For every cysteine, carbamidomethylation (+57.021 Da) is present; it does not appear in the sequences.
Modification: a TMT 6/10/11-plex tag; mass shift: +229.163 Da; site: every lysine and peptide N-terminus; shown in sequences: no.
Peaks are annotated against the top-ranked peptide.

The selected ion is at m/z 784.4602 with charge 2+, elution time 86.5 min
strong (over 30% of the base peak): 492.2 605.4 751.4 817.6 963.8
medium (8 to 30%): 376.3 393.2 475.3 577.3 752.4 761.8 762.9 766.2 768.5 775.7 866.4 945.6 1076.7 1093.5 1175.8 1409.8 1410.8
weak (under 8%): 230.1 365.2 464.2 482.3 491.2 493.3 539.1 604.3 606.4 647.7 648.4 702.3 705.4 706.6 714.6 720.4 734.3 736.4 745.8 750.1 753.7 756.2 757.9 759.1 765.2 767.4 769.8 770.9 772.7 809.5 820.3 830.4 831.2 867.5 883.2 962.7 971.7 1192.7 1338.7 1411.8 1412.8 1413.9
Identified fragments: a1 (365.2), y1 (376.3), b1 (393.2), a2 (464.2), y2 (475.3), y6++ (482.3), b2 (492.2), b2 isotope (493.3), a3 (577.3), y3 (604.3), b3 (605.4), b3 isotope (606.4), b4 (702.3), y4 (751.4), y4 isotope (752.4), prec-H2O++ (775.7), b5 (817.6), y5 (866.4), y5 isotope (867.5), y6-H2O (945.6), y6 (963.8), y7 (1076.7), b7 (1093.5), y8 (1175.8), b8 (1192.7)
Assignment: YVLPN(deam)FEVK
Certainty: near certain
Alternative assignments: -
Monoisotopic mass: 1566.9063 Da; Precursor mass error: -0.3 ppm; Explained intensity: 75%; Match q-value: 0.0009; Observed mass: 1566.906 Da; Order not fixed by the main ion series: none

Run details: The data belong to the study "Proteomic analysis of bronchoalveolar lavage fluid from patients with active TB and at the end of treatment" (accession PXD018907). Sampled organism(s): Homo sapiens. Exploratory study of the host proteome in bronchoalveolar lavage fluid supernatant from tuberculosis patients, comparing active pretreatment TB cases with clinically cured patients at the end of standard 6-month therapy (one of whom later relapsed). All ten patient samples were multiplexed in a single TMT 10-plex set and fractionated into 10 fractions before LC-MS. Experimental condition: material: bronchoalveolar lavage fluid supernatant; mixed groups: active TB pretreatment and end of treatment in one TMT set; extract: albumin and IgG depleted, C18 StageTip fractionated peptides; fraction: fraction 6. Digestion was done with trypsin. The measurements used Orbitrap Fusion Lumos as the mass spectrometer and CID for fragmentation. Fragment tolerance: 0.5 m/z.